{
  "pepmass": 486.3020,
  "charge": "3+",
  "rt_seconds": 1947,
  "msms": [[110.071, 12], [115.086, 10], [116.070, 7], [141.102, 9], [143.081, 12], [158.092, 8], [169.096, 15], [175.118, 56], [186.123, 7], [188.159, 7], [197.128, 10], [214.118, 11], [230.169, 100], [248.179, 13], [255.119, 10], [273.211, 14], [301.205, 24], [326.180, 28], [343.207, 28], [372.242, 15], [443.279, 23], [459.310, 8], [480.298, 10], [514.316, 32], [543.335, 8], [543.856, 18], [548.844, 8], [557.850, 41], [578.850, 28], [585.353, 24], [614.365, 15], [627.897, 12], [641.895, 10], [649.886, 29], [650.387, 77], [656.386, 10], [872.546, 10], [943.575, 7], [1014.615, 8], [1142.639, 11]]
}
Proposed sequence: [TMT6plex]-AAAAAATK[TMT6plex]PAR
Posterior probability: 0.99
Modified residues: a TMT 6/10/11-plex tag on the N-terminus and a TMT 6/10/11-plex tag on K8
Monoisotopic mass: 1455.8927 Da
Precursor error: -5.9 ppm
Matched intensity: 71%
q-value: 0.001
Observed mass: 1455.884 Da
Termini: one end was not made by the enzyme
Order taken from the database: T7-K8, P9-A10
Peak identities: 115.086 int. AA-CO, 141.102 int. PA-CO, 143.081 int. AA, 158.092 y1-NH3, 169.096 int. PA, 175.118 y1, 214.118 int. AAA, 230.169 cleaved tag, 273.211 a1, 301.205 b1, 326.180 y3-NH3, 343.207 y3, 372.242 b2, 443.279 b3, 459.310 int. TK[TMT6plex], 480.298 precursor-H2O+++, 514.316 b4, 543.335 y9++, 548.844 b8-H2O++, 557.850 b8++, 578.850 y10++, 585.353 b5, 641.895 b10++, 656.386 b6, 872.546 y6, 943.575 y7, 1014.615 y8

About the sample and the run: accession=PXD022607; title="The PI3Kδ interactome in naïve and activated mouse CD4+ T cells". The sample was prepared from Mus musculus. Sample conditions: material: CD4+ T cell blasts; extract: streptavidin affinity purification; mixed: p110δ-AviTag vs control pull-down, unstimulated vs TCR-stimulated. Proteins were cut into peptides with trypsin. The peptide ions were fragmented by HCD; the mass spectrometer was Q Exactive Plus.